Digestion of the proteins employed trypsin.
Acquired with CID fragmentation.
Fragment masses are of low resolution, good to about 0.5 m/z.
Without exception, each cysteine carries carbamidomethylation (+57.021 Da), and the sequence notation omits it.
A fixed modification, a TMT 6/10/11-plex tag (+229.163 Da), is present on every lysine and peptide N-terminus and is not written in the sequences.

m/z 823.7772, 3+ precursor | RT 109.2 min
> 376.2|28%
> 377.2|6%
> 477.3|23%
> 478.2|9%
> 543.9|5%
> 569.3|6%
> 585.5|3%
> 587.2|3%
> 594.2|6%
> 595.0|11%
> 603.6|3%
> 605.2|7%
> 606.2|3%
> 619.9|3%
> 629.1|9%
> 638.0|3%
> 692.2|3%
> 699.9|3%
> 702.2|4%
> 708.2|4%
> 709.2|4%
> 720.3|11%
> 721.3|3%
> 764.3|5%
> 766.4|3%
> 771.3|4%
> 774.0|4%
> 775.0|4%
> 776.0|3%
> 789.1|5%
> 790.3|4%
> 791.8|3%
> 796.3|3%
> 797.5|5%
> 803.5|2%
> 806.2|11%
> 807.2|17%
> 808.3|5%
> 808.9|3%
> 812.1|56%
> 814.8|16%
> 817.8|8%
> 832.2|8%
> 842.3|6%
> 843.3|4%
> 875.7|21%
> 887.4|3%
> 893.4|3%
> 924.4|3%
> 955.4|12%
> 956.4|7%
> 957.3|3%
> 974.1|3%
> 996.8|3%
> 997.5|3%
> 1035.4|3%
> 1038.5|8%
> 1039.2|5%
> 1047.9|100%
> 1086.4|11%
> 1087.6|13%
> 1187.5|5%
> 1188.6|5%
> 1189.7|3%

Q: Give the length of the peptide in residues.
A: It contains 17 residues.

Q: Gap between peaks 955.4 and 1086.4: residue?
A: The step is 131.0; methionine (M) has residue mass 131.0 and matches it.

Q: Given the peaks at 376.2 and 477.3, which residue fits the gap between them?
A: The residue mass of threonine (T) is 101.0, which matches the gap of 101.1.

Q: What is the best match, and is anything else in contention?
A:
1. LLLCLLMTSCDLSDQTK (99%)

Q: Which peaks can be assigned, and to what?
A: 1047.9: b16++ | 376.2: y1+ | 477.3: y2+ | 875.7: b13++ | 807.2: y5+ | 814.8: y12++ | 955.4: b6+ | 1086.4: b7+ | 720.3: y4+ | 478.2: y2+ isotope | 1038.5: b16-H2O++ | 605.2: y3+ | 956.4: b6+ isotope | 377.2: y1+ isotope | 842.3: b5+ | 569.3: b3+ | 594.2: b8++ | 808.3: y5+ isotope | 1187.5: b8+ | 702.2: y4-H2O+ | 843.3: b5+ isotope | 606.2: y3+ isotope | 587.2: y3-H2O+ | 721.3: y4+ isotope | 692.2: y10++ | 1035.4: y7+

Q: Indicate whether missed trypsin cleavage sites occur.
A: No missed cleavages.

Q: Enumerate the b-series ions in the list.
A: b3, b5, b6, b7, b8, b13 and b16.

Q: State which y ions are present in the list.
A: y1, y2, y3, y4, y5, y7, y10 and y12.

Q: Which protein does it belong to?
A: cGMP-dependent 3',5'-cyclic phosphodiesterase (Pde2a, Q922S4), residues 797 to 813; the same sequence is also encoded elsewhere (other genes: 1).